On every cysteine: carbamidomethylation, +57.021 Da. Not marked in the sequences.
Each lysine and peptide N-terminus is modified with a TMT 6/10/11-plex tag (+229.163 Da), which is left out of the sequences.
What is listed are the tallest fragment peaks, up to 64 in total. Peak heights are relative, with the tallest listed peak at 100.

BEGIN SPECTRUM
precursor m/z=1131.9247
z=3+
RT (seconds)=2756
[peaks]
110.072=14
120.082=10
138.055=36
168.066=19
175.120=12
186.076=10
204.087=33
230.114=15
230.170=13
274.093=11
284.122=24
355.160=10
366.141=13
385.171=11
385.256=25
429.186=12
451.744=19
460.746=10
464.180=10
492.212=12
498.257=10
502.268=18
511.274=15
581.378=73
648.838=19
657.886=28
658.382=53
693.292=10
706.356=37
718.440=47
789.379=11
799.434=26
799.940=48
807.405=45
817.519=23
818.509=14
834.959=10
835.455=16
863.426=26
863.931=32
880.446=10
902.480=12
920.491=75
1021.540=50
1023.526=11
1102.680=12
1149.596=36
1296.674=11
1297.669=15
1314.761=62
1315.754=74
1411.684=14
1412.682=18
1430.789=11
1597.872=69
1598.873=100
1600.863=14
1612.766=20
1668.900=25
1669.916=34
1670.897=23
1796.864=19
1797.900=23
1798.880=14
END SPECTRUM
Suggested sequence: SSSSQTLTQFDSNIAPADPDTAIVHPVPIR
Probability: 99%
Chemical formula: C145[13C]4H238N39[15N]O50 | Calculated mass: 3392.7415 Da | Error: +3.2 ppm | Explained intensity: 72% | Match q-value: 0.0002 | Measured neutral mass: 3392.752 Da | Residues the ladder does not order: S1-Q5, S12-N13, P16-D18, P19-D20, T21-I23, P26-V27, P28-I29
Assignments:
  1598.873 y15 isotope
  920.491 b7
  1315.754 y12 isotope
  581.378 y5
  1597.872 y15
  1314.761 y12
  1021.540 b8
  799.940 y15^2 isotope
  718.440 y6
  807.405 b6
  706.356 b5
  1149.596 b9
  1669.916 y16 isotope
  657.886 y12^2
  799.434 y15^2
  1668.900 y16
  385.256 y3
  284.122 int(PAD)
  817.519 y7
  1612.766 b13
  1796.864 b15
  1412.682 b11 isotope
  835.455 y16^2 isotope
  230.114 int(QT)
  1297.669 b10 isotope
  1411.684 b11
  110.072 immonium H
  230.170 cleaved tag
  902.480 b7-H2O
  492.212 int(TQFD)
  175.120 y1
  1102.680 y10
  385.171 int(PDTA)
  789.379 b6-H2O
  1296.674 b10
  120.082 immonium F
  464.180 int(FDSN)
  498.257 int(PDTAI)
  834.959 y16^2
  355.160 int(APAD)

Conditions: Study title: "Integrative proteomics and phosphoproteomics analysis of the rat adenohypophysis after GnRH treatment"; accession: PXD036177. organism=Rattus norvegicus. The sample: material: adenohypophysis; multiplexed conditions: negative control and GnRH (gonadorelin) treated. The digest was prepared with trypsin. The mass spectrometer used was Q Exactive HF, with HCD as the fragmentation method.